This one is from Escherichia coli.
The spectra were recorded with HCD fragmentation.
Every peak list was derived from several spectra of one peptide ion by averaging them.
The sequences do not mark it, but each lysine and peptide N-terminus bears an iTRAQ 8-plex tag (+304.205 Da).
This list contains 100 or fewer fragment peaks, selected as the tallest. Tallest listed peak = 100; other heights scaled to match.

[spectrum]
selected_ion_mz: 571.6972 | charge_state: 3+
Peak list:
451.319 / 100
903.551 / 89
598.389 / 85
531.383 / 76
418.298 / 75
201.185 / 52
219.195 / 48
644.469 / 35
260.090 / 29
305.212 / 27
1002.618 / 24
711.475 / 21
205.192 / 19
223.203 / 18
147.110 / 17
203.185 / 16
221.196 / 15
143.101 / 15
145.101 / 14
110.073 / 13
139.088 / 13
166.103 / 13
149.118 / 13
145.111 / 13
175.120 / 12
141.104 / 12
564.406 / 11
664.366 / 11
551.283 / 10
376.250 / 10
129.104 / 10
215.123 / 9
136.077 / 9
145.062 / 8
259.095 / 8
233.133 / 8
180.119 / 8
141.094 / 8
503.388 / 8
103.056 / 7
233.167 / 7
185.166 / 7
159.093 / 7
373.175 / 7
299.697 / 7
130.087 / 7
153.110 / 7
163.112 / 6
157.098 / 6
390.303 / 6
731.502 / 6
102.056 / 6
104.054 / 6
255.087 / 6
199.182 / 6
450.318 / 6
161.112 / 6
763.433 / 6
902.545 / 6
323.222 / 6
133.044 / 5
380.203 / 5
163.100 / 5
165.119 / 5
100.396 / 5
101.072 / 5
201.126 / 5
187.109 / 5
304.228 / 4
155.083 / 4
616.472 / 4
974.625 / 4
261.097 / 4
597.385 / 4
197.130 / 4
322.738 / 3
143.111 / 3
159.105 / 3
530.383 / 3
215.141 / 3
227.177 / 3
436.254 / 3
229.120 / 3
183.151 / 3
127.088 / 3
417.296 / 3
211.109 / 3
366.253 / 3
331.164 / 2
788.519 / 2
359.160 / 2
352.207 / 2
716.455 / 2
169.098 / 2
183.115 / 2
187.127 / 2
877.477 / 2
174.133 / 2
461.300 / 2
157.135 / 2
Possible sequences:
1. LLISGDVIFK [high]
PTMs: only the fixed ones
Calculated mass: 1712.0698 Da
Explained intensity: 51%
Residues the ladder does not order: none
Matched peaks: [(451.319, "y1"), (903.551, "b6"), (598.389, "y2"), (531.383, "b2"), (418.298, "b1"), (644.469, "b3"), (260.090, "int SGD"), (305.212, "cleaved tag"), (1002.618, "b7"), (711.475, "y3"), (145.062, "int SG"), (503.388, "a2"), (373.175, "int ISGD"), (299.697, "y2++"), (390.303, "a1"), (731.502, "b4"), (199.182, "int LI-CO"), (201.126, "int IS"), (616.472, "a3"), (974.625, "a7"), (261.097, "int SGD isotope"), (227.177, "int LI"), (788.519, "b5"), (359.160, "int SGDV"), (183.115, "int IS-H2O")]